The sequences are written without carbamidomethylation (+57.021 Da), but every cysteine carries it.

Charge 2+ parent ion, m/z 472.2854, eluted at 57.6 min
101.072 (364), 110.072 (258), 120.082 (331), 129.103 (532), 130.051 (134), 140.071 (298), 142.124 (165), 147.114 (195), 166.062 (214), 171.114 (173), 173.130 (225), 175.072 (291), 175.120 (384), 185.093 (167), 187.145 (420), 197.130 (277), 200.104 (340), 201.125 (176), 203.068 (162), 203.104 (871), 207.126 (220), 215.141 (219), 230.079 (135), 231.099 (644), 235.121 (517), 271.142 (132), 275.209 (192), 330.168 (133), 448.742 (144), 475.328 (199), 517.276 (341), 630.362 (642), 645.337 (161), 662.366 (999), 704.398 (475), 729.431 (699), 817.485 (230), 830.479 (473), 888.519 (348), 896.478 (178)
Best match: ITVIENVR [confident]
Modified residues: none
Chemical formula: C41H74N12O13
Calculated monoisotopic mass: 942.5498 Da
Cleavages seen: 5 of 7
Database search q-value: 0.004
Measured neutral mass: 942.556 Da
Order not fixed by the main ion series: E5-V7
Peak annotations: 175.120 (y1); 517.276 (y4); 630.362 (y5); 729.431 (y6); 830.479 (y7); 215.141 (b2); 197.130 (b2-18); 187.145 (a2)
Apparently also in the isolation window: TEVAQAINDSLKK, charge 3, m/z 472.93; its peaks: 147.114 (y1); 231.099 (b2); 275.209 (y2); 330.168 (b3); 475.328 (y4); 704.398 (y6); 817.485 (y7); 888.519 (y8)

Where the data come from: Sample organism: Bombyx mori. Experimental condition: material: whole animal; time: egg, freshly laid (white); stage: egg. Proteins were cut into peptides with trypsin. Setup: Orbitrap Exploris 480, HCD.